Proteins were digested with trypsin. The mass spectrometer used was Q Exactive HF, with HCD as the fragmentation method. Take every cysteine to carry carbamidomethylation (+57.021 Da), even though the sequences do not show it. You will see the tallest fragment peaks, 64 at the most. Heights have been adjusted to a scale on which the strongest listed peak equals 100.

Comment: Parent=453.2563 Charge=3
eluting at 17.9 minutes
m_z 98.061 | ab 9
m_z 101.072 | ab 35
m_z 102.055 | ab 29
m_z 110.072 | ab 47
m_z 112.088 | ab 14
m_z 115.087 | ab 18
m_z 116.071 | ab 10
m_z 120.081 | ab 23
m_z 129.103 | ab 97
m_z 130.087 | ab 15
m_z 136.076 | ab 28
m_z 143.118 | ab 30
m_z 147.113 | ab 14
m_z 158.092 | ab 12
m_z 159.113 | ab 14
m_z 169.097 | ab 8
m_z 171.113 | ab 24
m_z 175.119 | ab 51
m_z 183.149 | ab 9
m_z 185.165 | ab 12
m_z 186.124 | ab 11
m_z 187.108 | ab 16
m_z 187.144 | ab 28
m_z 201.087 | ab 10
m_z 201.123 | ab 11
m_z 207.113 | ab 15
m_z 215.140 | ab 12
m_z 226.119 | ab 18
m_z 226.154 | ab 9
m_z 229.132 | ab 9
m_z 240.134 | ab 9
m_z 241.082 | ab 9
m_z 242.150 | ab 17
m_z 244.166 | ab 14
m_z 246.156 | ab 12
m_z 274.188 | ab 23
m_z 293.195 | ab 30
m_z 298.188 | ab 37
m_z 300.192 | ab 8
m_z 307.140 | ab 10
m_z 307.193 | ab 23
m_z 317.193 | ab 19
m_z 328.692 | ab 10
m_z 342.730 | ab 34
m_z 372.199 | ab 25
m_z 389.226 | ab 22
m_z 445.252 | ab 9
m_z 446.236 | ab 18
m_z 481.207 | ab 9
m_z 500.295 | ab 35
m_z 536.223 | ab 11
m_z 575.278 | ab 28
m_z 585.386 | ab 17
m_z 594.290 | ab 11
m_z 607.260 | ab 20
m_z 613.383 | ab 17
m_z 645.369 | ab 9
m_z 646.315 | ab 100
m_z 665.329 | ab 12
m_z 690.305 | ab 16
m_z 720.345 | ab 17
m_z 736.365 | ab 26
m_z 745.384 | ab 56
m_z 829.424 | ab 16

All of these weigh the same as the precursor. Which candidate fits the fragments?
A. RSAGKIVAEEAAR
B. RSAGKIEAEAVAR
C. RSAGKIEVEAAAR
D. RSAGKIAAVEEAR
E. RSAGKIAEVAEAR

Pick A, RSAGKIVAEEAAR. A count of matched b and y ions gives 12 for A, 8 for B, 9 for C, 8 for D and 9 for E.

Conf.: 0.99
Interpreted peaks: E immonium (102.055), R-NH3 immonium (112.088), b3++ (158.092), y1+ (175.119), y2-NH3+ (229.132), y2+ (246.156), b6-H2O++ (298.188), b6++ (307.193), y3+ (317.193), b4+ (372.199), y4+ (446.236), b5+ (500.295), y5+ (575.278), a6+ (585.386), b6+ (613.383), y6+ (646.315), y7+ (745.384)